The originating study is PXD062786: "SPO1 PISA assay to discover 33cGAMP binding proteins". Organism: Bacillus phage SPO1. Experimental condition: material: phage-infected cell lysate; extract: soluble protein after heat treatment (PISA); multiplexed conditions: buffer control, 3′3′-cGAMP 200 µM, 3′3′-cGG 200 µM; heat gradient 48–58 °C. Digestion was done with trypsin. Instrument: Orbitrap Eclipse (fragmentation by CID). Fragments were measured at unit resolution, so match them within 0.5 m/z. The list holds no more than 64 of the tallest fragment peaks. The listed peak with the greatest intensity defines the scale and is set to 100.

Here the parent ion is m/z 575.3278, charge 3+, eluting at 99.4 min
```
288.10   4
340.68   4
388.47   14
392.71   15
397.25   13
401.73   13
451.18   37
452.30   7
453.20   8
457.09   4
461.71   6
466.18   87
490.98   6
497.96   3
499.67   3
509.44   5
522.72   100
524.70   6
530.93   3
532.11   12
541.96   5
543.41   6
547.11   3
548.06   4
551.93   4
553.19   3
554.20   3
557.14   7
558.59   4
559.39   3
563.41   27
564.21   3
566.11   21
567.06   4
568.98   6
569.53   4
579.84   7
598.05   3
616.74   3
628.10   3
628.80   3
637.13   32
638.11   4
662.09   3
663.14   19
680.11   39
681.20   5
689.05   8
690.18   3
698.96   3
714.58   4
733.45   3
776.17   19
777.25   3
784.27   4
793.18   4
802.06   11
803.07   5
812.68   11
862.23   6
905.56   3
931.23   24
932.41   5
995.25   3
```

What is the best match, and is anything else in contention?
1) [+304.2071]-GEPTLELNDK[+304.2071]: 0.99

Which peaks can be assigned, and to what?
392.71 (b5-H2O++) | 397.25 (y4++) | 401.73 (b5++) | 451.18 (y1) | 452.30 (y1 iso1) | 461.71 (y5++) | 466.18 (b6++) | 490.98 (b2) | 522.72 (b7++) | 548.06 (y2-H2O) | 566.11 (y2) | 567.06 (y2 iso1) | 637.13 (b9++) | 662.09 (y3-H2O) | 663.14 (y3-NH3) | 680.11 (y3) | 681.20 (y3 iso1) | 689.05 (b4) | 690.18 (b4 iso1) | 776.17 (y4-NH3) | 777.25 (y4-NH3 iso1) | 793.18 (y4) | 802.06 (b5) | 803.07 (b5 iso1) | 931.23 (b6) | 932.41 (b6 iso1)